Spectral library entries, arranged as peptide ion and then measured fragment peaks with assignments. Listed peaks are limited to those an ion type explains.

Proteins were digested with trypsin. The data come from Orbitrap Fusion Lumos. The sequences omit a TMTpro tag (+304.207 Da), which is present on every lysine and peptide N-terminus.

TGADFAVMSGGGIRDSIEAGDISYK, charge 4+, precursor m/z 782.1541
1156.560 <97> <b_21 2+>; 1070.530 <17> <b_19 2+>; 1035.016 <30> <b_18 2+>; 970.499 <17> <b_17 2+>; 966.519 <23> <b_7>; 913.954 <11> <b_16 2+>; 867.451 <62> <b_6>; 796.413 <19> <b_5>; 701.414 <100> <y_3>; 649.346 <53> <b_4>;
614.382 <62> <y_2>; 451.320 <92> <y_1>; 120.081 <18> <immonium F>
How sure: very high, 99%

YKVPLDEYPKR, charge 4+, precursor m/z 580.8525
1321.745 <31> <y_8>; 999.643 <100> <b_3>; 996.587 <8> <y_5>; 727.428 <17> <b_7 2+>; 687.452 <10> <y_3-NH3>; 662.909 <32> <b_6 2+>; 661.377 <12> <y_8 2+>; 500.326 <29> <b_3 2+>; 498.793 <56> <y_5 2+>; 468.279 <10> <b_1>;
450.795 <10> <b_2 2+>; 434.273 <32> <y_4 2+>; 305.215 <14> <intact tag>
How sure: very high, 99%

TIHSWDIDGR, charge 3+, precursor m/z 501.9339
985.444 <13> <y_8>; 848.389 <77> <y_7>; 761.355 <38> <y_6>; 575.279 <32> <y_5>; 522.775 <11> <b_6 2+>; 519.345 <100> <b_2>; 513.768 <11> <b_6-H2O 2+>; 491.352 <14> <a_2>; 484.221 <13> <y_8-H2O 2+>; 460.250 <33> <y_4>;
406.262 <83> <b_1>; 389.146 <17> <internal SWD>; 372.223 <12> <b_4 2+>; 363.217 <11> <b_4-H2O 2+>; 328.707 <25> <b_3 2+>; 305.214 <18> <intact tag>; 274.119 <13> <internal SW>; 232.140 <78> <y_2>; 175.119 <32> <y_1>; 110.071 <98> <immonium H>
How sure: very high, 99%

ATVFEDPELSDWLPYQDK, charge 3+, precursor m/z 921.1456
1508.734 <16> <b_11>; 1306.686 <5> <b_9>; 1193.600 <26> <b_8>; 1067.605 <7> <y_6>; 967.505 <96> <b_6>; 954.521 <100> <y_5>; 937.493 <23> <y_5-NH3>; 857.470 <12> <y_4>; 852.475 <30> <b_5>; 723.436 <22> <b_4>;
694.407 <33> <y_3>; 677.380 <8> <y_3-NH3>; 576.368 <30> <b_3>; 566.346 <29> <y_2>; 542.245 <13> <internal PELSD>; 477.764 <21> <y_5 2+>; 477.300 <9> <b_2>; 469.252 <12> <y_5-NH3 2+>; 451.319 <33> <y_1>; 342.129 <8> <internal EDP>;
340.185 <7> <internal PEL>; 338.702 <6> <y_3-H2O 2+>; 305.214 <10> <intact tag>; 261.123 <7> <internal PY>; 233.129 <13> <internal PY-CO>; 227.102 <24> <internal PE>; 159.092 <26> <immonium W>; 136.076 <8> <immonium Y>
How sure: very high, 99%